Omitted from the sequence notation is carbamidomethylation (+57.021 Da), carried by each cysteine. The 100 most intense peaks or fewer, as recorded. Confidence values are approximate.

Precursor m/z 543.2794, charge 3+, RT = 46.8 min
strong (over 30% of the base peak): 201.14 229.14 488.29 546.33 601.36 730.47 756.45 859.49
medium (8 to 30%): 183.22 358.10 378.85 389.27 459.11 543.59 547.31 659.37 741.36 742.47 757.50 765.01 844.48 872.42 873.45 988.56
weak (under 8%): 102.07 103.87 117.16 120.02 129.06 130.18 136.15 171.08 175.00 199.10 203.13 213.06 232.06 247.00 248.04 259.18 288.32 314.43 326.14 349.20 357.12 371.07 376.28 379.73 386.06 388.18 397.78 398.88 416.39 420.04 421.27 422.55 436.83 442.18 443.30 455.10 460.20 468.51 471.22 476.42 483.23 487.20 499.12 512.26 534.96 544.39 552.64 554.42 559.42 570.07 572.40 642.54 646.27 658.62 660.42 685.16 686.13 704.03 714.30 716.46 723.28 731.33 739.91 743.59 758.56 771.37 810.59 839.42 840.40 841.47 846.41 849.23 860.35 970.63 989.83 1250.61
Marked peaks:
| m/z | ion |
|---|---|
| 232.06 | y2+ +GR |
| 459.11 | y4+ +NL |
| 546.33 | y5+ +S |
| 659.37 | y6+ +I |
| 756.45 | y7+ +P |
| 378.85 | y7++ |
| 483.23 | b4+ |
| 741.36 | b6+ +EE |
| 872.42 | b7+ +M |
| 436.83 | b7++ |
| 213.06 | b2-NH3+ |
| 358.10 | a3+ |
| 460.20 | y4+ M+1 |
| 547.31 | y5+ M+1 |
| 660.42 | y6+ M+1 |
| 742.47 | b6+ M+1 |
| 757.50 | y7+ M+1 |
| 873.45 | b7+ M+1 |
Interpretation: TQRPEEMPISNLGR, 0.99
Modifications: none; Molecular formula: C67H114N22O23S; Calculated monoisotopic mass: 1626.8148 Da; Precursor mass error: +1.0 ppm; Share of listed intensity explained: 27%; Bonds covered: 7 of 13; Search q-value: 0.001; Measured neutral mass: 1626.816 Da; Order not fixed by the main ion series: T1-P4, N11-L12, G13-R14

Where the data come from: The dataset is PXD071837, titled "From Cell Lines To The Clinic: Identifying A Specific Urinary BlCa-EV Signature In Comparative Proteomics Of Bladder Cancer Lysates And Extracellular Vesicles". Source species: Homo sapiens. Digestion protease: trypsin. Setup: Orbitrap Eclipse, HCD. Fragment tolerance: 0.5 m/z.